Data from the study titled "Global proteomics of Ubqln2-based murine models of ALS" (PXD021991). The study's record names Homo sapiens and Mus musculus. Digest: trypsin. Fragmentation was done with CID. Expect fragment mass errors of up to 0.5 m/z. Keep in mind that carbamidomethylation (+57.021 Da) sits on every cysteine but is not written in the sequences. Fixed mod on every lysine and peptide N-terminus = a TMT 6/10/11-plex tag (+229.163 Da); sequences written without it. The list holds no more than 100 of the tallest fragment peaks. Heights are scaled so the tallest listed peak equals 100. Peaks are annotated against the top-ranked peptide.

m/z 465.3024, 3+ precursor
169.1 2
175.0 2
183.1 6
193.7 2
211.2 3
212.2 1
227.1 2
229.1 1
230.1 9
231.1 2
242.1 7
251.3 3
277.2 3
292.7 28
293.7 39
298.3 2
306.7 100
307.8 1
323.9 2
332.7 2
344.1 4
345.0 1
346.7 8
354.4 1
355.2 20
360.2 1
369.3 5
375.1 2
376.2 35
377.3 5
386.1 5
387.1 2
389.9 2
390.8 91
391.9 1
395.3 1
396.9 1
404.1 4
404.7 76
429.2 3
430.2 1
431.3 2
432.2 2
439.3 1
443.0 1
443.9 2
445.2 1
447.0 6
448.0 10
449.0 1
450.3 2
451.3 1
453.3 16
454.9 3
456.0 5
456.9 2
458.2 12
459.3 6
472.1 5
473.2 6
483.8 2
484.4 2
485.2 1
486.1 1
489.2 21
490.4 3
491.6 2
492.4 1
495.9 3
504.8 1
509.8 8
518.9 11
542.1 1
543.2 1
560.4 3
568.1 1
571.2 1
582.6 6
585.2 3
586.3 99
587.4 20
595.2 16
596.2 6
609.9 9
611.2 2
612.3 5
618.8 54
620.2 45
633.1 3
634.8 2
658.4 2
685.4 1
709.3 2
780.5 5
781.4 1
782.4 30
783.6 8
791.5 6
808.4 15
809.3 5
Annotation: [(376.2, "y1 +K"), (489.2, "y2 +L"), (586.3, "y3 +P"), (293.7, "y3++"), (782.4, "y5 +PV"), (386.1, "b1 +R"), (612.3, "b3 +PE"), (306.7, "b3++"), (355.2, "b4++ +P"), (808.4, "b5 +V"), (404.7, "b5++"), (453.3, "b6++ +P"), (509.8, "b7++ +L"), (595.2, "b3-NH3"), (377.3, "y1 iso1"), (490.4, "y2 iso1"), (587.4, "y3 iso1"), (596.2, "b3-NH3 iso1"), (783.6, "y5 iso1"), (809.3, "b5 iso1")]
Peptide call: RPEPVPLK
Probability correct: 0.99
Other contenders: none close
Calculated mass: 1392.8859 Da; Explained intensity: 54%; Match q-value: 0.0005; From protein: Serine/threonine-protein kinase LMTK3 (Lmtk3, Q5XJV6); Protein positions: 1131-1138; Organism: Mus musculus; Observed mass: 1392.885 Da